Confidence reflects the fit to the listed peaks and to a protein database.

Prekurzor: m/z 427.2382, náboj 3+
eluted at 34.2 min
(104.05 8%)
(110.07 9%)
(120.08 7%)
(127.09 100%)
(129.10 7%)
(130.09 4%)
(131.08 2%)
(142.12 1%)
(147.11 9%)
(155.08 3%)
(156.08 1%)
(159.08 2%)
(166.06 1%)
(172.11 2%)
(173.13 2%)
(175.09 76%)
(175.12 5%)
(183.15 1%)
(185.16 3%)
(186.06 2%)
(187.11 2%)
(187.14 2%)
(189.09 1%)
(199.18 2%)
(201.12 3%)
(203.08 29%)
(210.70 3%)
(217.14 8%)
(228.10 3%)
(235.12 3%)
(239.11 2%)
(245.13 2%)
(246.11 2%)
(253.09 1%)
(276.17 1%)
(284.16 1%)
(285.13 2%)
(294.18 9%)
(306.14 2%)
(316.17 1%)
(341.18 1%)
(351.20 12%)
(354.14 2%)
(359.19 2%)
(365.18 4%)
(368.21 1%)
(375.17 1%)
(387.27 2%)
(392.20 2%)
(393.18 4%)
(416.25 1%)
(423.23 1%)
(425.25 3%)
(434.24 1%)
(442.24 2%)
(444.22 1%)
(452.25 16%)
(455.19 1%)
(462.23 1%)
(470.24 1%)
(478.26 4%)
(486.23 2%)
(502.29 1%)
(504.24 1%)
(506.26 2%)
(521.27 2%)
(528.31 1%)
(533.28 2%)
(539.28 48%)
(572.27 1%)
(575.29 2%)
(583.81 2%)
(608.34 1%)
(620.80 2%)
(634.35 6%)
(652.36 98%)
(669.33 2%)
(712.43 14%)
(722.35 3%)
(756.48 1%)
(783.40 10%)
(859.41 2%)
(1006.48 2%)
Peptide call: LTTDHPIDLVR [strong]
Modifications: none | Molecular formula: C56H94N16O18 | Theoretical neutral mass: 1278.6932 Da | Precursor mass error: -0.3 ppm | Bond coverage: 7 of 10 | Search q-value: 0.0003 | Neutral mass: 1278.693 Da | Stretches of unproven order: T3-D4, P6-I7, L9-V10
Fragment matches: Imm-H = 110.07, y1 = 175.12, a2 = 187.14, y3 = 387.27, y7-H2O 2+ = 416.25, y7 2+ = 425.25, y4 = 502.29, y9 2+ = 533.28, y10-NH3 2+ = 575.29, y10 2+ = 583.81, y6 = 712.43

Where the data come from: The digestion used trypsin. The mass spectrometer was Q Exactive HF.